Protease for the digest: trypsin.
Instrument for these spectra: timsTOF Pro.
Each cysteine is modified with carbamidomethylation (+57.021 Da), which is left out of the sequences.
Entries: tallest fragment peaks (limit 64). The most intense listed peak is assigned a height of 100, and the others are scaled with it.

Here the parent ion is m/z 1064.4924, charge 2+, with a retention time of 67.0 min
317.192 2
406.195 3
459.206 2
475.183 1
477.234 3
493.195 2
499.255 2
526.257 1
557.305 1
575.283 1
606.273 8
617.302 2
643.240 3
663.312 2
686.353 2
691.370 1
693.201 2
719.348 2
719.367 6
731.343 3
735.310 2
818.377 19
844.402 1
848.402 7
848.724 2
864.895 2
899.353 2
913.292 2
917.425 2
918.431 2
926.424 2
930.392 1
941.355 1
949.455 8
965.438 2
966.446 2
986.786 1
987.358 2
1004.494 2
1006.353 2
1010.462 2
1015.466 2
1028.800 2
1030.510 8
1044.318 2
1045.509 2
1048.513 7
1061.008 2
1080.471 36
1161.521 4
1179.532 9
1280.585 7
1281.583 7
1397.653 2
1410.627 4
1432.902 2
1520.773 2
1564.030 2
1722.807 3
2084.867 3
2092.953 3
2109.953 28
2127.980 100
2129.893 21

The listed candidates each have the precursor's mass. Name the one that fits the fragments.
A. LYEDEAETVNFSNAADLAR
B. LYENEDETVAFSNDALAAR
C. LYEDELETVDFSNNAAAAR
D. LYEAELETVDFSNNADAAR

D: LYEAELETVDFSNNADAAR.

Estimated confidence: 0.99
Peak annotations: 2127.980 is precursor; 1080.471 is y10; 818.377 is y8; 1179.532 is y11; 606.273 is b5; 949.455 is b8; 1030.510 is b9-H2O; 1281.583 is y12+i; 1048.513 is b9; 848.402 is b7; 1280.585 is y12; 719.367 is b6; 1161.521 is y11-H2O; 731.343 is y7; 477.234 is b4; 1722.807 is y16; 406.195 is b3; 926.424 is y17²⁺; 617.302 is y6; 965.438 is y9; 493.195 is internal YEAE; 1397.653 is b12; 917.425 is y17-H2O²⁺; 317.192 is y3; 691.370 is a6